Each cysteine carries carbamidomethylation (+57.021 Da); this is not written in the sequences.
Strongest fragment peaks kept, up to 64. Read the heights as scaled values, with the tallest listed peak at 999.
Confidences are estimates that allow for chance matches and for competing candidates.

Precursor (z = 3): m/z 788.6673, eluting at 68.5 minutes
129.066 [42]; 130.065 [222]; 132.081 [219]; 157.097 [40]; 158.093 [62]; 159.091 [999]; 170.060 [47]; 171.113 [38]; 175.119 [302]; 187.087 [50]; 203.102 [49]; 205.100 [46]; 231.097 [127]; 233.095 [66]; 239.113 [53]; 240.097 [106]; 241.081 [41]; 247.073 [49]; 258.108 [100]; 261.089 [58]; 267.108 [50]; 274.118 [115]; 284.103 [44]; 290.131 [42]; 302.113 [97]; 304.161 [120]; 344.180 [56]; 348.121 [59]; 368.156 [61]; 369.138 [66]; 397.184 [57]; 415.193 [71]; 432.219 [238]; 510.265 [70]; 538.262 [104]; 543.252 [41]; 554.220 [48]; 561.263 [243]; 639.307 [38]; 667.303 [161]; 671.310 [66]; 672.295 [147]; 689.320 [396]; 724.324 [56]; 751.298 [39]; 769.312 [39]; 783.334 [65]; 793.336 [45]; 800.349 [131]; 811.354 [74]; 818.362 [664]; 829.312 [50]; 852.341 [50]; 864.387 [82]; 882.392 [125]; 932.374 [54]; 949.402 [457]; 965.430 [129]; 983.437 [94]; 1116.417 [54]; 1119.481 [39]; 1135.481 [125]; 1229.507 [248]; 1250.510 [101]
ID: IGETHEGSATMDWMEQEQER
Certainty: very high
Molecular formula: C96H146N28O38S2
Monoisotopic mass: 2362.9794 Da
Share of listed intensity explained: 83%
Backbone bonds with an ion: 16 of 19
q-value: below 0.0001
Source protein: Elongation factor G (fusA, B4EYV7)
Position in protein: 40-59
Observed mass: 2362.980 Da
Residues the ladder does not order: I1-G2, E3-H5
Peak annotations:
mz,ion
159.09,immonium W
818.36,y6
949.40,y7
689.32,y5
175.12,y1
1229.51,b12
561.26,y4
432.22,y3
667.30,b6
672.30,y5-NH3
800.35,y6-H2O
965.43,b10-H2O
231.10,int. ET
1135.48,y8
882.39,b9
304.16,y2
274.12,int. DW-CO
240.10,int. EQ-H2O
538.26,b5
1250.51,y9
258.11,int. EQ
302.11,int. DW
983.44,b10
864.39,b9-H2O
811.35,b8
415.19,y3-NH3
510.27,a5
671.31,y5-H2O
233.10,int. TM
158.09,y1-NH3
368.16,int. ETH
348.12,int. TMD
261.09,int. ME
724.32,b7
932.37,y7-NH3
239.11,int. TH
267.11,int. HE
203.10,int. ET-CO
247.07,int. MD
205.10,int. TM-CO
543.25,y4-H2O
171.11,b2
639.31,a6

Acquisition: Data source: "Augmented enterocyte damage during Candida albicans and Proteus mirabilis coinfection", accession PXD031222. Species listed for the study: Candida albicans and Proteus mirabilis HI4320. Recorded for this sample: strain: HI4320; medium: KBM cell culture medium; treatment: none (unconditioned medium); time: 5 h. Digest: trypsin. Source instrument: Q Exactive HF.